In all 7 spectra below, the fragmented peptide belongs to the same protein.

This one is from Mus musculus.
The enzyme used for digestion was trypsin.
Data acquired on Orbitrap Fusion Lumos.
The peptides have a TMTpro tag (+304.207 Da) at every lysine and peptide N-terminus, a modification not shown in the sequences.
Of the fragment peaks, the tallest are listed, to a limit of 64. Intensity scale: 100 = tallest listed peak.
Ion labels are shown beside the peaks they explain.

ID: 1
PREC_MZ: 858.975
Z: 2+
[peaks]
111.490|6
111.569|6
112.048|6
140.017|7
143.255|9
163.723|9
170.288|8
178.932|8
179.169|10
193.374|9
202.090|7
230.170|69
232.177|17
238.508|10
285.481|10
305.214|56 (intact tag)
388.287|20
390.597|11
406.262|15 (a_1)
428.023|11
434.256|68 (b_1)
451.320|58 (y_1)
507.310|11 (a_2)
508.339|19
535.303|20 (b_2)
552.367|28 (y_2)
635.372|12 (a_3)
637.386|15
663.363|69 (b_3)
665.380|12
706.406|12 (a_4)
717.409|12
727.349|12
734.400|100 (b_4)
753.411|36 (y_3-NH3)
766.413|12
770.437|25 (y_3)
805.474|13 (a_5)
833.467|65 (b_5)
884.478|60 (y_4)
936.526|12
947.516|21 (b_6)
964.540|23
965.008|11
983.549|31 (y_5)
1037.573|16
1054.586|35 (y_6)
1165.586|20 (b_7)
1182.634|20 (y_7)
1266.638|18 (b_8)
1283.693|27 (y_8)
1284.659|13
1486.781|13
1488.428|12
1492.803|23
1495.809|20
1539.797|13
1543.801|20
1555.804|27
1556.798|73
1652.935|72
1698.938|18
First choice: ETQAVNW(+31.99)TK, probability 0.90

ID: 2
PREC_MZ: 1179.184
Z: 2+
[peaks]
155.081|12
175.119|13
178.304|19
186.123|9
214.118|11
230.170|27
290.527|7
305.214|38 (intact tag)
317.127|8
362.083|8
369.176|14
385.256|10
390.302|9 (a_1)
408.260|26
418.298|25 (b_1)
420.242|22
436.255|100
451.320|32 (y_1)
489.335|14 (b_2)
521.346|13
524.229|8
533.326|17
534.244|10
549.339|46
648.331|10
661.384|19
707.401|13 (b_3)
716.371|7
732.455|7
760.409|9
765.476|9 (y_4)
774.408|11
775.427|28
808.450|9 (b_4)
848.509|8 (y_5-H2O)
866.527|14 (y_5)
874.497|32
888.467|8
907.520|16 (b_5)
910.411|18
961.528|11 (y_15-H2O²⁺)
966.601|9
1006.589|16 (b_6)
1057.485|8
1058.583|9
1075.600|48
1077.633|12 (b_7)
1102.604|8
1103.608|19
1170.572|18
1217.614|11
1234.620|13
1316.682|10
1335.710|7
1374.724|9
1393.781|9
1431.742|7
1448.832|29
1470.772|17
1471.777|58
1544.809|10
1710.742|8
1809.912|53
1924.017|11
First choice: LAW(+31.99)TVVASEVVTNSLK, probability 0.90

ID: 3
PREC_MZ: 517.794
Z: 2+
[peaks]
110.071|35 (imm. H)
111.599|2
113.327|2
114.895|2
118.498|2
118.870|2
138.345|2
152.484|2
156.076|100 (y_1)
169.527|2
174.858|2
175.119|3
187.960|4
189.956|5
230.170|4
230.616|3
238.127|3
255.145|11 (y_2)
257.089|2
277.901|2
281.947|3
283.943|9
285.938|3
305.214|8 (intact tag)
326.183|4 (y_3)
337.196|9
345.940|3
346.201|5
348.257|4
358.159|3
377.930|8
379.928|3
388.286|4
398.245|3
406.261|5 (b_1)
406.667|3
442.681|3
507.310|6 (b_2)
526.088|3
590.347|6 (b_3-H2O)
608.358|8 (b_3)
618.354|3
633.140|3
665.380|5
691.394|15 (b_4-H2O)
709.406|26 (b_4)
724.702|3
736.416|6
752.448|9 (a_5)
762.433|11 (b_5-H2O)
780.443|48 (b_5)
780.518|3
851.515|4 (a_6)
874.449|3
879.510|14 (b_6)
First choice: TTTTAVH, probability 0.99

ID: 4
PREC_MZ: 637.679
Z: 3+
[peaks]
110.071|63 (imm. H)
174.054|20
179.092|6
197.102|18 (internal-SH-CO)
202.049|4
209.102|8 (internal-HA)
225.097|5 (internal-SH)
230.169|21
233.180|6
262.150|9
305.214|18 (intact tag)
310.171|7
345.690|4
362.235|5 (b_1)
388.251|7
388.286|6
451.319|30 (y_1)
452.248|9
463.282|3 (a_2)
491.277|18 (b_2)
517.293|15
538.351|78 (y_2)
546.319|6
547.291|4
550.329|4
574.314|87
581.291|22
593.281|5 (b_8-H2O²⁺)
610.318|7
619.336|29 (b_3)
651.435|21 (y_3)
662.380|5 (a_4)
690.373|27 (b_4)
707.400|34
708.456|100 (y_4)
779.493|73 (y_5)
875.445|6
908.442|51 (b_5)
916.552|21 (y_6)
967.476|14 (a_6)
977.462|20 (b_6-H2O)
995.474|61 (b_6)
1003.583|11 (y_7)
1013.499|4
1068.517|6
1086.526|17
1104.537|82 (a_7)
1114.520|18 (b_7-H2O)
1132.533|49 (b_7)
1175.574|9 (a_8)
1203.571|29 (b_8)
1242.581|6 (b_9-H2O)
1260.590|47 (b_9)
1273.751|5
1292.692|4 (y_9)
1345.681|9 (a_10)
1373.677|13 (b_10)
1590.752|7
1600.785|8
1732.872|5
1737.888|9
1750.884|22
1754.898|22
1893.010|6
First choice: GEQAW(+31.99)SHAGISK, probability 0.90

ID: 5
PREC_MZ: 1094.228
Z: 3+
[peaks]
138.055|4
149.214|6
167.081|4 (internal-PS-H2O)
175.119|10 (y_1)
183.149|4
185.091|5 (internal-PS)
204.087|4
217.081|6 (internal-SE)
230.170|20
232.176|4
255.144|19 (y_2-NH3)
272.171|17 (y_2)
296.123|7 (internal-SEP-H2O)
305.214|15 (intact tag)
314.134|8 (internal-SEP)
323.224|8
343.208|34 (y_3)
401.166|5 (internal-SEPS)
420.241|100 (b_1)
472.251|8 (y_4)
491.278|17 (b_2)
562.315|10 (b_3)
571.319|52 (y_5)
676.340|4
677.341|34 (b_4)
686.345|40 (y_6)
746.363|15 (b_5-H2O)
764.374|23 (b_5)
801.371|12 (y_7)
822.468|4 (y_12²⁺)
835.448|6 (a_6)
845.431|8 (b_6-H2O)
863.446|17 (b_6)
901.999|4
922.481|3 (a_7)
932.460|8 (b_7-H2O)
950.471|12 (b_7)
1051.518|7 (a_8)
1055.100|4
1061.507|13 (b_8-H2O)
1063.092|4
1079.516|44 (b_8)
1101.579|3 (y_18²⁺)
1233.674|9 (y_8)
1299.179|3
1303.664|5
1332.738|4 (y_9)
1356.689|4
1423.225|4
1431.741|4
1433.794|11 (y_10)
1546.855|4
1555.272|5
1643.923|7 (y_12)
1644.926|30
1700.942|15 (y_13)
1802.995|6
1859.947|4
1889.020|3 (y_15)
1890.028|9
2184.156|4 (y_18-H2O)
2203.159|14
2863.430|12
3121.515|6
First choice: N(+0.98)AADSVSEPSESTGPITVKDDVEAPR, probability 0.99

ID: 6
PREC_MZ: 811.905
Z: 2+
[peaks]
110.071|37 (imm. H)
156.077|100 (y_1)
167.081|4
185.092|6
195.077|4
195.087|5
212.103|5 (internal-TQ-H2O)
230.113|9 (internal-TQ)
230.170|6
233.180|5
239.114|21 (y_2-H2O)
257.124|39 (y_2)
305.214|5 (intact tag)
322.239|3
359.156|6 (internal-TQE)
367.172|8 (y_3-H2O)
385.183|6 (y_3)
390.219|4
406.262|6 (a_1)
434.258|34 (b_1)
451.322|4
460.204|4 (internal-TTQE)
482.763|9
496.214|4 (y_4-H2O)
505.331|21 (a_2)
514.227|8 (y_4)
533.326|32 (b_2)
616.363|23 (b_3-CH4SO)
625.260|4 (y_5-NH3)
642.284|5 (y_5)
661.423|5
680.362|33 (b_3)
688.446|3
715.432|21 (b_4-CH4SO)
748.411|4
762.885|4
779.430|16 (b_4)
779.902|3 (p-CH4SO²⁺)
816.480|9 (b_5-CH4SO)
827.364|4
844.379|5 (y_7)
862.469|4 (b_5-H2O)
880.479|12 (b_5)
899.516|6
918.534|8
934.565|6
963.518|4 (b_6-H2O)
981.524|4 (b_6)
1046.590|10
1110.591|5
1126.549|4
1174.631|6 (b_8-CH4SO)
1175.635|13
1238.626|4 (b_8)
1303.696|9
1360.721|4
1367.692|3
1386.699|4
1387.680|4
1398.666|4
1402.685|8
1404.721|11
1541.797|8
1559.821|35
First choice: EVM(+15.99)VTTQEQTH, probability 0.99

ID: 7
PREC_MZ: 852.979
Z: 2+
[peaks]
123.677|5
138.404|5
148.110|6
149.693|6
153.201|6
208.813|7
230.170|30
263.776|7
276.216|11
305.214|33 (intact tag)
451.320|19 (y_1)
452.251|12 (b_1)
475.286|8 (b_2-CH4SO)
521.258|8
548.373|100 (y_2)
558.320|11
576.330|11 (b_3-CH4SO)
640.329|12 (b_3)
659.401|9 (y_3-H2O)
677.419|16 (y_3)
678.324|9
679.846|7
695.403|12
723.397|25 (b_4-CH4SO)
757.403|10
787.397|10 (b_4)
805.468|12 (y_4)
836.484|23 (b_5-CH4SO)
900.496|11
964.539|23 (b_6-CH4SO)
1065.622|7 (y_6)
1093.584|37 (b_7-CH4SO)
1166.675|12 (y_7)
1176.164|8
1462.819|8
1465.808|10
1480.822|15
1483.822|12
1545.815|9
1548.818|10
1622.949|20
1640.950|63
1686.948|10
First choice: M(+15.99)STFIQEPK, probability 0.99

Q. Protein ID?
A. Titin (Ttn, A2ASS6).